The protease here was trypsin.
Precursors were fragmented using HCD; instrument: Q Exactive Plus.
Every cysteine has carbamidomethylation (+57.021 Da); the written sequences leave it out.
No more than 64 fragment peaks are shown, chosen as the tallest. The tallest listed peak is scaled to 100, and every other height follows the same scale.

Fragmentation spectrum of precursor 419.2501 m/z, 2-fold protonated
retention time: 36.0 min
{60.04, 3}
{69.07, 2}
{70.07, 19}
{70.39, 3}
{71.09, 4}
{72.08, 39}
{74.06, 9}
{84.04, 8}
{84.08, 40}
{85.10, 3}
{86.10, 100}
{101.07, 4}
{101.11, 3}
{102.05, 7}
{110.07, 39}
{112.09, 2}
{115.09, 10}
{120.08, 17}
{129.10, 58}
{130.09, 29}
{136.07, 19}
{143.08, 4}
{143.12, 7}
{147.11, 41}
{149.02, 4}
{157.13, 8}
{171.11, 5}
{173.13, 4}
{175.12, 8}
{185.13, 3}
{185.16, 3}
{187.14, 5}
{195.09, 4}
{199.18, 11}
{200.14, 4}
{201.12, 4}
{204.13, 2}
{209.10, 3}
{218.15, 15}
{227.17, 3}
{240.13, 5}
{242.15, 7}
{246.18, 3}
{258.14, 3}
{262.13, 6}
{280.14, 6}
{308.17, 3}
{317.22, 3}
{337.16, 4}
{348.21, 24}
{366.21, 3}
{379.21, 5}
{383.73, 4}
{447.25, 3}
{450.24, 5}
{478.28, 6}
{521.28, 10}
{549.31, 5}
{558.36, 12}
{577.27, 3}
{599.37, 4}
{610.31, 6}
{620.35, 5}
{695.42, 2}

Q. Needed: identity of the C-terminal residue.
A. Lysine [K].

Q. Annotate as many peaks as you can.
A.
  86.10 imm. L/I
  129.10 y1-H2O
  147.11 y1
  84.08 imm. K-NH3
  110.07 imm. H
  72.08 imm. V
  130.09 y1-NH3
  348.21 y7++
  218.15 y2
  558.36 y6
  115.09 a2
  521.28 b6
  157.13 internal LA-CO
  143.12 internal GL-CO
  242.15 internal GLA
  280.14 b3
  262.13 b3-H2O
  620.35 b7
  379.21 internal AHGL
  171.11 internal GL
  143.08 b2
  195.09 internal HG
  383.73 y8++
  201.12 y2-NH3
  337.16 b4
  200.14 y2-H2O
  209.10 internal AH
  317.22 y3
  101.11 imm. K
  308.17 internal HGL
  185.13 internal LA
  695.42 y7

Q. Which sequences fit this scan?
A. AAHGLAVAK
Conf.: 0.99

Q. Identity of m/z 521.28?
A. m/z 521.28 is identified as b6, representing the first 6 residues (AAHGLA), charge 1+.

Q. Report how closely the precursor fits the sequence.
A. The calculated m/z comes out at 419.2507, for an error of -1.4 ppm.